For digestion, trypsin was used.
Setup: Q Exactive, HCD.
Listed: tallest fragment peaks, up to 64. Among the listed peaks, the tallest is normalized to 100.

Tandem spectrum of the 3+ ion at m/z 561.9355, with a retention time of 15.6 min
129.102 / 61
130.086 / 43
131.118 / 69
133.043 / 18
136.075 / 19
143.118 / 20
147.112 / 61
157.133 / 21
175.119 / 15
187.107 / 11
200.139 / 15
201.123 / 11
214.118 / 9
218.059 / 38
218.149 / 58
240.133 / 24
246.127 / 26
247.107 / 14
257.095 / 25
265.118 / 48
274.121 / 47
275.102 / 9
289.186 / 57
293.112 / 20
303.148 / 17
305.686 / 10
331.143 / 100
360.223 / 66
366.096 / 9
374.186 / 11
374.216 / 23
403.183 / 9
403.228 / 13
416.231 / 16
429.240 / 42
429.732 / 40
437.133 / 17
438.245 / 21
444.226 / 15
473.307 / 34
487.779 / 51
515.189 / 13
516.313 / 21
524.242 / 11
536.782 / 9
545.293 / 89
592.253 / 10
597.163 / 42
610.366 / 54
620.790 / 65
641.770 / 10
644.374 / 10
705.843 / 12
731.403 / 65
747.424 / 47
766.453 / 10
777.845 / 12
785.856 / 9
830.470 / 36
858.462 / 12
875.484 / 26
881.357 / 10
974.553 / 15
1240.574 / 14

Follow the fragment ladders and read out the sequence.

The precursor appears at m/z 561.9355 with charge 3+; its neutral mass is 1682.785 Da.

Beginning at water plus a proton (19.018), read the y ions from the C-terminus:
y1 147.112: +128.094 = K
y2 218.149: +71.037 = A
y3 289.186: +71.037 = A
y4 360.223: +71.037 = A
y5 473.307: +113.084 = L/I
y6 610.366: +137.059 = H
y7 747.424: +137.058 = H
y8 875.484: +128.060 = Q
y9 974.553: +99.069 = V
y? 1240.574: +266.021 = a gap that this step does not resolve
From the final y ion to the whole peptide (MH+): 443.22 = a gap that this step does not resolve

b-ion series, N-terminus onward, starting at 1.007 (a proton):
b2 274.121: +273.114 = a gap consistent with C(+57.02) + L/I, or S + W
b3 331.143: +57.022 = G
b4 444.226: +113.083 = L/I

Result: {273.114}GL{266.021}VQHHLAAAK, incomplete where a mass is shown. L is written for L/I.

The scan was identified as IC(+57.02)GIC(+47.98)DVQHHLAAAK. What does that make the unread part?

273.114 Da is IC(+57.02), whose residues add up to 273.115.
266.021 Da is C(+47.98)D, whose residues add up to 266.021.
The peptide's calculated mass is 1682.787 Da.

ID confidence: 90%
Assigned peaks: 147.112 = y1 | 218.149 = y2 | 289.186 = y3 | 360.223 = y4 | 473.307 = y5 | 610.366 = y6 | 305.686 = y6^2 | 747.424 = y7 | 374.216 = y7^2 | 875.484 = y8 | 438.245 = y8^2 | 974.553 = y9 | 487.779 = y9^2 | 545.293 = y10^2 | 1240.574 = y11 | 620.790 = y11^2 | 705.843 = y13^2 | 785.856 = y14^2 | 524.242 = y14^3 | 274.121 = b2 | 331.143 = b3 | 444.226 = b4 | 129.102 = y1-H2O | 130.086 = y1-NH3 | 200.139 = y2-H2O | 201.123 = y2-NH3 | 858.462 = y8-NH3 | 429.732 = y8-NH3^2 | 536.782 = y10-NH3^2 | 246.127 = a2 | 303.148 = a3 | 416.231 = a4 | 214.118 = int AAA | 218.059 = int C(+57.02)G | 366.096 = int C(+47.98)DV | 403.183 = int QHH | 437.133 = int GIC(+47.98)D | 133.043 = immonium C(cam)